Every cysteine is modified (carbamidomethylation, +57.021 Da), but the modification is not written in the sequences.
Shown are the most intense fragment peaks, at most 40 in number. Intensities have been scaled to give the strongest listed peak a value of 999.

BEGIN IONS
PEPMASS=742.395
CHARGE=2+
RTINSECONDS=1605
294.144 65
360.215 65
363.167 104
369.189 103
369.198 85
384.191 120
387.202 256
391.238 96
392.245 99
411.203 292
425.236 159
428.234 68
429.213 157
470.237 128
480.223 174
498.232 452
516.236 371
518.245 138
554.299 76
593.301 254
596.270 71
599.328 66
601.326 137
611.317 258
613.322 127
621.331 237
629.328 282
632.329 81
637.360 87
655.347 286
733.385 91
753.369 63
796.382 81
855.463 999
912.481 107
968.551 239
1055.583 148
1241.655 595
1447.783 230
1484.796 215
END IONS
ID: ELWSLISTYMIK
How sure: secure
Chemical formula: C70H110N14O19S
Calculated monoisotopic mass: 1482.7792 Da
Cleavages seen: 7 of 11
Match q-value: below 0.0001
Organism: Saccharomyces cerevisiae
Neutral mass: 1482.775 Da
Order not fixed by the main ion series: E1-L2, I6-S7, M10-K12
Assignments:
y3 391.238
y4 554.299
y5 655.347
y7 855.463
y7^2+ 428.234
y8 968.551
y9 1055.583
y10 1241.655
y10^2+ 621.331
b3 429.213
b5 629.328
b3-18 411.203
b4-18 498.232
b5-18 611.317
b8-18 912.481
prec-18^2+ 733.385
int(LWS-18) 369.189
int(LWS) 387.202

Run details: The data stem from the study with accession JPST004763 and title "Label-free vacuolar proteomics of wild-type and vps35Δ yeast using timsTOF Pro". The sample comes from Saccharomyces cerevisiae. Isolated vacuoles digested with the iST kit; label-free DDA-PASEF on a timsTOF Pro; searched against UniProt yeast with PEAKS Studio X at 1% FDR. Sample details: strain: BY4741; material: isolated vacuoles; genotype: vps35 deletion; time: stationary phase. Enzyme used for proteolysis: trypsin. Acquired on timsTOF Pro.